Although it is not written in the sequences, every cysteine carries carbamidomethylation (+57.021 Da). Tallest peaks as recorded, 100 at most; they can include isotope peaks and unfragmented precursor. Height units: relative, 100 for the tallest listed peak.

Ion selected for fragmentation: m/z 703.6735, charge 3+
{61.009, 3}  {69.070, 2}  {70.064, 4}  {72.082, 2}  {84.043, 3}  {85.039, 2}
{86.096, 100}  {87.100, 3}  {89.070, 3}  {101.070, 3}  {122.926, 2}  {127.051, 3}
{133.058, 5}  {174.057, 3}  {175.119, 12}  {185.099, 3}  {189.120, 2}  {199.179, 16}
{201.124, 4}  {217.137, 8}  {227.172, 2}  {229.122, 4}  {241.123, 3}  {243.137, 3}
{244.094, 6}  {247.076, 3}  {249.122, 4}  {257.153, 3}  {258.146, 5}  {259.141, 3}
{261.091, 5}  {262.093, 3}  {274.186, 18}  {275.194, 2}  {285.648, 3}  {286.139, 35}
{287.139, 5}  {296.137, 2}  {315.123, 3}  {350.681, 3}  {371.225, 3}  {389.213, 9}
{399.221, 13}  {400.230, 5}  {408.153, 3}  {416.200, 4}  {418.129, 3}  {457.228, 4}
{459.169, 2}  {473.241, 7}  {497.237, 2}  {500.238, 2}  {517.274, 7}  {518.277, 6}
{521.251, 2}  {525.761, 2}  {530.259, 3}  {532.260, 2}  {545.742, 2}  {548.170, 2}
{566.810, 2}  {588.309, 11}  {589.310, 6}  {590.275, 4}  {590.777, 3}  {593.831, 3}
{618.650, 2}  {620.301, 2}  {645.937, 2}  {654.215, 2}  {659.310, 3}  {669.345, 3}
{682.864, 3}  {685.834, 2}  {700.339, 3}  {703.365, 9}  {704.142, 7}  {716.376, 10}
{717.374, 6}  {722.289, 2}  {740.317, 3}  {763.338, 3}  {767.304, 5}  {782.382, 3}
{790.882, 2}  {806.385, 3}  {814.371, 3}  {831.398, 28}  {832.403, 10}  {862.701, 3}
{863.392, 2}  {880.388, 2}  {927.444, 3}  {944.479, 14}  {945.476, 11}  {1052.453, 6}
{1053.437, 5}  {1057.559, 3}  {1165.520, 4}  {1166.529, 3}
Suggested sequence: DGLIMEFMDILDQAQDVR [99%]
Calculated monoisotopic mass: 2107.9918 Da
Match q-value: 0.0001
Source protein: A-type ATP synthase subunit D (atpD, I3R1D4)
Observed mass: 2107.999 Da
Stretches of unproven order: D1-L3, M8-D9
Peaks accounted for:
  86.096 L/I immonium
  286.139 b3
  831.398 y7
  274.186 y2
  944.479 y8
  399.221 b4
  175.119 y1
  945.476 y8 M+1
  588.309 y5
  832.403 y7 M+1
  716.376 y6
  389.213 y3
  517.274 y4
  473.241 internal MDIL
  717.374 y6 M+1
  1052.453 b9
  589.310 y5 M+1
  244.094 internal DQ
  261.091 internal ME
  258.146 a3
  416.200 y7++
  457.228 internal DILD
  1165.520 b10
  84.043 E-H2O immonium
  659.310 b6
  101.070 Q immonium
  530.259 b5
  371.225 a4
  87.100 L/I immonium M+1
  1166.529 b10 M+1
  927.444 y8-NH3
  285.648 y5-H2O++
  806.385 b7
  259.141 y4++
  814.371 y7-NH3
  247.076 internal MD
  1057.559 y9
  500.238 y4-NH3
  72.082 V immonium

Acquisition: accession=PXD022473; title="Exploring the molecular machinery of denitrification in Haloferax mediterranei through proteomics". Species sampled: Haloferax mediterranei ATCC 33500. Recorded for this sample: strain: R-4 (ATCC 33500); material: membrane fraction (detergent micelles); genotype: wild type; treatment: anaerobic with 50 mM nitrate (denitrifying); time: 6 days anaerobic incubation; medium: 20% salt water with 0.5% yeast extract; extract: Triton X-100 solubilised membrane proteins; method: reversed-phase peptide LC, positive ESI QTOF, Auto MS/MS. The peptides result from digestion with trypsin. Fragmentation = CID.